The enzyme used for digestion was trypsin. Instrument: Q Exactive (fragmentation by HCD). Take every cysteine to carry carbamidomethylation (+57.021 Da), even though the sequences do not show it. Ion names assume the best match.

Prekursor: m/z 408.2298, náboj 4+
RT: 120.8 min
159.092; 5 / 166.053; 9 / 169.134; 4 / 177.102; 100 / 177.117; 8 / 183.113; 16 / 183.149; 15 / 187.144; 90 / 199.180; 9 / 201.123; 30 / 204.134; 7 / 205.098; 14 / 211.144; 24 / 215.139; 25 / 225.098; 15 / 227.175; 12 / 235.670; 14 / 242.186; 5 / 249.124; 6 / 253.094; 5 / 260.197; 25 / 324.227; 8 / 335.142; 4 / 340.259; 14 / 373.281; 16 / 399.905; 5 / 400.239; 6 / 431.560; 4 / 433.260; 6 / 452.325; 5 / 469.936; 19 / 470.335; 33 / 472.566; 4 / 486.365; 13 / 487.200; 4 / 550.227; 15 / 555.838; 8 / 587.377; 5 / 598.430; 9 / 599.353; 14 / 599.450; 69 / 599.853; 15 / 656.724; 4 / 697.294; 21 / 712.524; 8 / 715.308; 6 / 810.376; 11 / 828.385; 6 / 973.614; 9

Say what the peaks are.
y2 +LK = 260.197; y3 +L = 373.281; y3++ = 187.144; y4 +P = 470.335; y4++ = 235.670; y5 +K = 598.430; y8 +DFL = 973.614; y9++ +H = 555.838; y10++ +S = 599.353; y10+++ = 399.905; b2 +GF = 205.098; y2-H2O = 242.186; y4-H2O = 452.325; a2 = 177.102; internal PL-CO = 183.149; internal LL-CO = 199.180; internal PL = 211.144; internal SH = 225.098; internal LL = 227.175; internal HD = 253.094; internal PLL = 324.227; y10+++ 13C = 400.239; y10++ 13C = 599.853

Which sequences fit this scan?
GFEVSHDFLKPLLK
Estimated probability: 99%

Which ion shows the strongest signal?
m/z 177.102 is labelled a2, which refers to the first 2 residues (GF), charge 1+, minus CO.

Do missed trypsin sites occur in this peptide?
No.